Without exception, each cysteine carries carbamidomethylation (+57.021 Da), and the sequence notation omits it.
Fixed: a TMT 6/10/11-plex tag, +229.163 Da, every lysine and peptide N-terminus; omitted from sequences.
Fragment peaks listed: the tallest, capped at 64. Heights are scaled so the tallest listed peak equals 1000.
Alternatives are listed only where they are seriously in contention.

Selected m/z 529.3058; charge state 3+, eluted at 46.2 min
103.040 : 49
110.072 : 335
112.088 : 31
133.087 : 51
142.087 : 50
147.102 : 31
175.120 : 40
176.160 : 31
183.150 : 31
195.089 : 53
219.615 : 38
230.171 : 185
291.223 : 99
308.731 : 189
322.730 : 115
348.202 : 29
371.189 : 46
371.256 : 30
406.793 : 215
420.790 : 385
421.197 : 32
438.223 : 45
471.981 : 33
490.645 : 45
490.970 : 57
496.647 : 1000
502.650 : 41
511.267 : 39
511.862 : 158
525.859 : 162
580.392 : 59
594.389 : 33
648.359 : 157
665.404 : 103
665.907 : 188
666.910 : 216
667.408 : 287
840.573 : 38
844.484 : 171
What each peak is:
| m/z | ion |
|---|---|
| 175.120 | y1 |
| 322.730 | b2++ |
| 371.256 | b3++ |
| 840.573 | b4 |
| 420.790 | b4++ |
| 525.859 | b6++ |
| 594.389 | b7++ |
| 438.223 | y4-H3PO4 |
| 219.615 | y4-H3PO4++ |
| 648.359 | y6-H3PO4 |
| 844.484 | y8-H3PO4 |
| 496.647 | precursor-H3PO4+++ |
| 195.089 | internal-HG |
| 348.202 | internal-PIH |
| 110.072 | imm(H) |
| 112.088 | imm(R-NH3) |
| 230.171 | whole tag |
Best candidate: GKPVPIHGS[Phospho]R
ID confidence: almost certain, 99%
Error: +3.1 ppm
Intensity explained: 58%
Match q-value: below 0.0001
From protein: 2',3'-cyclic-nucleotide 3'-phosphodiesterase (Cnp, P16330)
Location: 400-409
Stretches of unproven order: G1-K2, P5-I6, G8-S9

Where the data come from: Source species: Mus musculus. Experimental condition: method: TMT labelled, phosphopeptide enrichment, LC-MS/MS. The protein sample was treated with trypsin for digestion. The data were collected using HCD fragmentation.